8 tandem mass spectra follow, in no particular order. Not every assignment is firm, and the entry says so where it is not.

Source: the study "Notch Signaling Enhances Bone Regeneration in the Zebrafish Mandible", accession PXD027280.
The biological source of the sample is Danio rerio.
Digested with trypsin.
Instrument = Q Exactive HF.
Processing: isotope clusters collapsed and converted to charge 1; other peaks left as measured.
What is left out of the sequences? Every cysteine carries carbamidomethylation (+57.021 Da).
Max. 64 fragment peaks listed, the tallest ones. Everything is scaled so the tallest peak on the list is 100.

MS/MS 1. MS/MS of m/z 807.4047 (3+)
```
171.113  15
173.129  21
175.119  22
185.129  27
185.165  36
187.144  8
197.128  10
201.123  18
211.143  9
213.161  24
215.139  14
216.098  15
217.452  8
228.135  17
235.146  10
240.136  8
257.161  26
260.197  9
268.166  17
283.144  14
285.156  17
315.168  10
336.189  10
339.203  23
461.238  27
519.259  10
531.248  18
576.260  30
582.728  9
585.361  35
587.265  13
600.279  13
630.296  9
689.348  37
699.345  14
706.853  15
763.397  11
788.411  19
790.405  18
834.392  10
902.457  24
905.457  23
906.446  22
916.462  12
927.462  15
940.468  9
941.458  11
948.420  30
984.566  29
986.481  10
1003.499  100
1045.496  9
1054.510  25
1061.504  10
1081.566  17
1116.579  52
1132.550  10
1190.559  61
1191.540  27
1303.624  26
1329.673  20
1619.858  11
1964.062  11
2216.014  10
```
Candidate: ERENASFNLEILTNVLDGGAEK with an M+1 precursor (90%)
Mods: none
Theoretical neutral mass: 2418.2027 Da
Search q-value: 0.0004
Species: Danio rerio
Order taken from the database: E1-A5, S6-N8, G18-K22
Annotated peaks: 461.238 [y5+], 576.260 [y6+], 689.348 [y7+], 788.411 [y8+], 902.457 [y9+], 1003.499 [y10+], 1116.579 [y11+], 600.279 [b5+], 948.420 [b8+], 1061.504 [b9+], 531.248 [b9++], 1190.559 [b10+], 1303.624 [b11+], 986.481 [y10-NH3+], 587.265 [b10-NH3++], 315.168 [int(TNV)]

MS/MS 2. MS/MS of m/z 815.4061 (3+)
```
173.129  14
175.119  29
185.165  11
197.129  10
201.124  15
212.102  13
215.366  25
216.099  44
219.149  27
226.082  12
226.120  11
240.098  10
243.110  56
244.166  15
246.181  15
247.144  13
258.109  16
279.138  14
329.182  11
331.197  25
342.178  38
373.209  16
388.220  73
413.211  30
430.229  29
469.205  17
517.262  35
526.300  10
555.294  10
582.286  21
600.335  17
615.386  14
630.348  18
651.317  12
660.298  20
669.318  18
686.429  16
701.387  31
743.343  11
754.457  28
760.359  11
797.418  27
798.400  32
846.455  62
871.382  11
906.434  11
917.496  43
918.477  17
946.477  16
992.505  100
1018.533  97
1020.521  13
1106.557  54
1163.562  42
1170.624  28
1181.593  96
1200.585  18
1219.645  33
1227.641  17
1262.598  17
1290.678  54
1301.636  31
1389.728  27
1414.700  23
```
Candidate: VFQSNTTQEQVYTACAQQIVK with an M+1 precursor (99%)
Mods: only the fixed ones
Theoretical neutral mass: 2442.1849 Da
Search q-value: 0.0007
Species: Danio rerio
Order taken from the database: V1-F2, Q3-Q8, E9-V11, Q18-I19, V20-K21
Annotated peaks: 246.181 [y2+], 244.166 [y4++], 615.386 [y5+], 686.429 [y6+], 846.455 [y7+], 917.496 [y8+], 1018.533 [y9+], 1181.593 [y10+], 247.144 [b2+], 906.434 [b8+], 1262.598 [b11+], 1163.562 [y20-H2O++], 660.298 [b6-NH3+], 760.359 [b7-H2O+], 219.149 [a2+]

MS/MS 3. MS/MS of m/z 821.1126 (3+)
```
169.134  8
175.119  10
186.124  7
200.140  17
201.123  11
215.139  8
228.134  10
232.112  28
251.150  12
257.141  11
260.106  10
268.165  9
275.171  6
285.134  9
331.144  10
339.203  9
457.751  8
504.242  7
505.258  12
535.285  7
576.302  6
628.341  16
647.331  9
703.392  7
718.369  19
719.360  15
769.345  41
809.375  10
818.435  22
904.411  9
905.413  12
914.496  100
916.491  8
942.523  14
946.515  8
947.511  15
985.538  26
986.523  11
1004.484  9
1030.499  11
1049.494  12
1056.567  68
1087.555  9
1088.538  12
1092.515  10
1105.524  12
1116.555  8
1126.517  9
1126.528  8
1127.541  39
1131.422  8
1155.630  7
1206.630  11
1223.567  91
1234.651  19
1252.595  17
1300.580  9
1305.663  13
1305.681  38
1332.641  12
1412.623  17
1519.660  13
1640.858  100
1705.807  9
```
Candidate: unknown

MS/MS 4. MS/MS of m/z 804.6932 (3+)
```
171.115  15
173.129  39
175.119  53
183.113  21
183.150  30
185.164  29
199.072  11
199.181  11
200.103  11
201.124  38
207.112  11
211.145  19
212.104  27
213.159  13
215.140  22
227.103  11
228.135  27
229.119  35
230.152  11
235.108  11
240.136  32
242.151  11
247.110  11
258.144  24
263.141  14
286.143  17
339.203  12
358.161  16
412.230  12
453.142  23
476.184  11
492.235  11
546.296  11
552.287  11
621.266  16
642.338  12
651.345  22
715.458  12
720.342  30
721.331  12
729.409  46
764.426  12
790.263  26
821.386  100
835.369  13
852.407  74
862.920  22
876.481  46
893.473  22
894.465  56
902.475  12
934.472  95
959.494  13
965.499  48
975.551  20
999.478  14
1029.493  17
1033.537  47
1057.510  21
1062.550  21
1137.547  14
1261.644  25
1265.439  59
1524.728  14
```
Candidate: DCGQDDVCLSDLVLTVESEEK with an M+1 precursor (90%)
Mods: only the fixed ones
Theoretical neutral mass: 2410.0516 Da
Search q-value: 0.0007
Species: Danio rerio
Order taken from the database: D1-V7, C8-S10, S18-K21
Annotated peaks: 492.235 [y4+], 621.266 [y5+], 720.342 [y6+], 821.386 [y7+], 934.472 [y8+], 1033.537 [y9+], 1261.644 [y11+], 790.263 [b7+], 1265.439 [b11+], 258.144 [y2-H2O+], 852.407 [y15-NH3++]

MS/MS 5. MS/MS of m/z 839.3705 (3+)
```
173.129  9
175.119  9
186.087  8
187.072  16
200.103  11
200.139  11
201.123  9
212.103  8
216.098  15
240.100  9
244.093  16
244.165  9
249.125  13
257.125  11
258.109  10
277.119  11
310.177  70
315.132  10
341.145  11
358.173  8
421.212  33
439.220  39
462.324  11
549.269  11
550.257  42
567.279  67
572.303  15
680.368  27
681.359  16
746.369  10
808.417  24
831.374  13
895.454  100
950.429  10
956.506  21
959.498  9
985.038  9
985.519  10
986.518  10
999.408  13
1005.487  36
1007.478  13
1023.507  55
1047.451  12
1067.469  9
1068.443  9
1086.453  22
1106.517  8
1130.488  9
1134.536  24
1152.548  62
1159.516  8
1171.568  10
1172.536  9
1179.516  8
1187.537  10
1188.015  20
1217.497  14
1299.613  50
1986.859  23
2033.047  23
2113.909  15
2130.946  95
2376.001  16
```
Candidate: no reliable match

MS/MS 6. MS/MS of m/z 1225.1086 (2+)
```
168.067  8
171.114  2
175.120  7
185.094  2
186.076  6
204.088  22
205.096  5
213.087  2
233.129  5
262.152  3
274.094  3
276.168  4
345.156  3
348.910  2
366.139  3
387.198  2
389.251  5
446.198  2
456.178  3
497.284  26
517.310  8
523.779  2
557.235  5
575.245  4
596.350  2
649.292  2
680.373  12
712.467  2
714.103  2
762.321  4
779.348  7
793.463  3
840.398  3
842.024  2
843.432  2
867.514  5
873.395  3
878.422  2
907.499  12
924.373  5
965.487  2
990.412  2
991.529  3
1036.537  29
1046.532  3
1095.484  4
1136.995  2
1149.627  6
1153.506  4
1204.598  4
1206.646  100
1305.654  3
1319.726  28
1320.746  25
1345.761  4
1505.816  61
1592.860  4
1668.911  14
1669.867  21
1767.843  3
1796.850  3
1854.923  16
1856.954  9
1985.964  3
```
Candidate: GFGTTEGEYWLGLENLYQLTR with an M+2 precursor (99%)
Mods: none
Theoretical neutral mass: 2446.1805 Da
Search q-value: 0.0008
Order taken from the database: G1-F2, G3-E6, G7-Y9
Annotated peaks: 175.120 [y1+], 276.168 [y2+], 389.251 [y3+], 517.310 [y4+], 680.373 [y5+], 793.463 [y6+], 907.499 [y7+], 1036.537 [y8+], 1149.627 [y9+], 1206.646 [y10+], 1319.726 [y11+], 1505.816 [y12+], 1854.923 [y15+], 205.096 [b2+], 1767.843 [b16+], 345.156 [b4-H2O+], 446.198 [b5-H2O+], 575.245 [b6-H2O+], 924.373 [b9-H2O+], 171.114 [int(LG)]

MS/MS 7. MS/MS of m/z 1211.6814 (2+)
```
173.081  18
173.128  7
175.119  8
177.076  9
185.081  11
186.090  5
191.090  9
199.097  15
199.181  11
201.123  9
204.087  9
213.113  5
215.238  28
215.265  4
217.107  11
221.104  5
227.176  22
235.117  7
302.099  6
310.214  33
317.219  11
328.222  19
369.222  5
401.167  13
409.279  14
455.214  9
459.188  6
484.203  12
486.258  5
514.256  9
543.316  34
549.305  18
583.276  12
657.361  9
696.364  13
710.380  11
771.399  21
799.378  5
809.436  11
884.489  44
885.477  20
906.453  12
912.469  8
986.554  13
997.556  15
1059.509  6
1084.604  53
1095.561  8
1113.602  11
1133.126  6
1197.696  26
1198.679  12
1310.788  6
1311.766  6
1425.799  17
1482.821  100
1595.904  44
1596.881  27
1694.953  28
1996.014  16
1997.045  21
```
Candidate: IITVN[Deamidated]GEVLGDILSILNNPEGIK (75%); alternatively IITVNGEVLGDILSILNNPEGIK with an M+1 precursor (15%)
Species: Danio rerio
Annotated peaks (best match): 317.219 [y3+], 543.316 [y5+], 657.361 [y6+], 771.399 [y7+], 884.489 [y8+], 1084.604 [y10+], 1197.696 [y11+], 1310.788 [y12+], 1482.821 [y14+], 1595.904 [y15+], 1694.953 [y16+], 227.176 [b2+], 328.222 [b3+], 997.556 [b10+], 1425.799 [b14+], 310.214 [b3-H2O+], 409.279 [b4-H2O+], 710.380 [b7-H2O+], 809.436 [b8-H2O+], 1095.561 [b11-NH3+], 199.181 [a2+], 173.128 [int(TV-CO)], 201.123 [int(TV)], 302.099 [int(N[Deamidated]GE)], 401.167 [int(VN[Deamidated]GE)]

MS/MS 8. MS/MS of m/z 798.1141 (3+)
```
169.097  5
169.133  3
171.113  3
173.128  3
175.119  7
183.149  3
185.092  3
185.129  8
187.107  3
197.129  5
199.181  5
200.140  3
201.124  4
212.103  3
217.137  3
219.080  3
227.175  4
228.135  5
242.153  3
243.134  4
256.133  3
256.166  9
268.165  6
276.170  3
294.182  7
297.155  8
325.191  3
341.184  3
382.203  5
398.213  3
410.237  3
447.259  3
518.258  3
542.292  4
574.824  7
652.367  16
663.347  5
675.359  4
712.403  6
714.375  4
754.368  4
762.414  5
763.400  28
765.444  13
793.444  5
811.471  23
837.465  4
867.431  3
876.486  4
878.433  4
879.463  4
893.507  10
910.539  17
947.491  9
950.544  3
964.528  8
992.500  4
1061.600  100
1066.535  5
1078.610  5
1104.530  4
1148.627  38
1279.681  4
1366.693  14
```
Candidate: QKVLQDVVTVGNSVPGAGVIPTGR with an M+1 precursor (20%); alternatively QKVLQDVVTVGN[Deamidated]SVPGAGVIPTGR (15%); alternatively other (65%)
Annotated peaks (best match): 175.119 [y1+], 712.403 [b6+], 811.471 [b7+], 910.539 [b8+], 793.444 [b7-H2O+], 893.507 [b8-NH3+], 447.259 [b8-NH3++]